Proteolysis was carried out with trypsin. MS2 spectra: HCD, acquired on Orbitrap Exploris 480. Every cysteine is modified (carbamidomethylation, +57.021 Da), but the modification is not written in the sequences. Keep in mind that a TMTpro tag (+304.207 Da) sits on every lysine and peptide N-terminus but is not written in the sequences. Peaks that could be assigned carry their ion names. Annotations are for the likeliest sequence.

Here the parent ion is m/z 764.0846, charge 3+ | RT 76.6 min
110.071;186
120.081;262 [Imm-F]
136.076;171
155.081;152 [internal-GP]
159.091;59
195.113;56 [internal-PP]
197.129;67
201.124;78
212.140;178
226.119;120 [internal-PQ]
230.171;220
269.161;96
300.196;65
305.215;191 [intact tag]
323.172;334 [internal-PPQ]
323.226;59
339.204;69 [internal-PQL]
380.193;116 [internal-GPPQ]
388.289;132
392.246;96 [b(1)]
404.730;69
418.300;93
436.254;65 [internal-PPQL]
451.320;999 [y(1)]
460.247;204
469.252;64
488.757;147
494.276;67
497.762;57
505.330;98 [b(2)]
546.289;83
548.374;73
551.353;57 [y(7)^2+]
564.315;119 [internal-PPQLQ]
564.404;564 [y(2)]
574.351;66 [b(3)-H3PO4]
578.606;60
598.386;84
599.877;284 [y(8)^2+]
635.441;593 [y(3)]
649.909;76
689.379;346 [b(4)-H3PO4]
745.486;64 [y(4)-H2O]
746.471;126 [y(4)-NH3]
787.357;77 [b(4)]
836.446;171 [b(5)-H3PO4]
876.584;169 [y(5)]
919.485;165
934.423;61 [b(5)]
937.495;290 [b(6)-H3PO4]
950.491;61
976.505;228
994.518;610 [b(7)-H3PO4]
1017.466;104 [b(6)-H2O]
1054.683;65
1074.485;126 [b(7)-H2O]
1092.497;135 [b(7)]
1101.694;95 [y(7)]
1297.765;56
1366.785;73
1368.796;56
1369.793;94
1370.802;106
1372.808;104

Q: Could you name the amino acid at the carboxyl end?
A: Lysine (K)

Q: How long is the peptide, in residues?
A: Length: 15 residues.

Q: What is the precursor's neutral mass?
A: Computed: 2289.232 Da. Method: (m/z − 1.00728) × 3.

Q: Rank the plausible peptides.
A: SLS(ph)DFTGPPQLQALK
Probability correct: 99%

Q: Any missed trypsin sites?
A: No site was missed.

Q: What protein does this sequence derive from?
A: Supervillin (SVIL, O95425), residues 547 to 561.

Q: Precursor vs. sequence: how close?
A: m/z (calc) = 764.0828; error = +2.3 ppm.

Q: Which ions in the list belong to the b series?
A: b1, b2, b4, b5 and b7.